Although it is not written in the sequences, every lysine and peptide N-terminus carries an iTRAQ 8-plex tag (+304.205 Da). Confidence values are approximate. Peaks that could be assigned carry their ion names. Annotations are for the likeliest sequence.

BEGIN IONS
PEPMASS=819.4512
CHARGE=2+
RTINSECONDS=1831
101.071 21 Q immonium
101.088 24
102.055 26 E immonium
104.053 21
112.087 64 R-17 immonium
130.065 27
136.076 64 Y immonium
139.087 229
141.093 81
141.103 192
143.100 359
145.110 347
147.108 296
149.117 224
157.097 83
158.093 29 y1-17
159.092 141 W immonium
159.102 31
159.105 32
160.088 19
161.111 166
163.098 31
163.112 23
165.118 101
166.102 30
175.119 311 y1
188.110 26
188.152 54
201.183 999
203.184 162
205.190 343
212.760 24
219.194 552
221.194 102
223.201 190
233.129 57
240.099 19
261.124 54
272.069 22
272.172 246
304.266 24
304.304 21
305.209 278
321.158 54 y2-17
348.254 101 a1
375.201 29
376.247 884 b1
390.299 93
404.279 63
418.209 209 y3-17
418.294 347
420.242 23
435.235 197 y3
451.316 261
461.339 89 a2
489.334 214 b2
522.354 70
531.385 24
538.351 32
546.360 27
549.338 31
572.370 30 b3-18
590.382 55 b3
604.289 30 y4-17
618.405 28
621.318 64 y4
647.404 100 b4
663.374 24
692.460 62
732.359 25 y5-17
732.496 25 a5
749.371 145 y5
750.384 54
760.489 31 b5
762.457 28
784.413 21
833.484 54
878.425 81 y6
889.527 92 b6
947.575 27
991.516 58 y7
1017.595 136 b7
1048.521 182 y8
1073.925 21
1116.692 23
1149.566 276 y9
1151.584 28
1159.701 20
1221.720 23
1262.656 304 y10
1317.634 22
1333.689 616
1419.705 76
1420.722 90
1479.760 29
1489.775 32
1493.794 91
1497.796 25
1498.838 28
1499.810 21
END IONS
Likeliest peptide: ALTGIEQWPYR
Certainty: 0.99
Modified residues: only the fixed ones | Formula: C69[13C]7H116N19[15N]O20 | Share of listed intensity explained: 34% | Bond coverage: 9 of 10 | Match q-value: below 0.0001 | Measured neutral mass: 1636.888 Da | Order not shown by the fragments: P9-Y10

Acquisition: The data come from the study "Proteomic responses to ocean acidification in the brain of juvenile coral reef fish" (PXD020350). Organism(s): Acanthochromis polyacanthus. Protease for the digest: trypsin. Spectrometer: Q Exactive HF.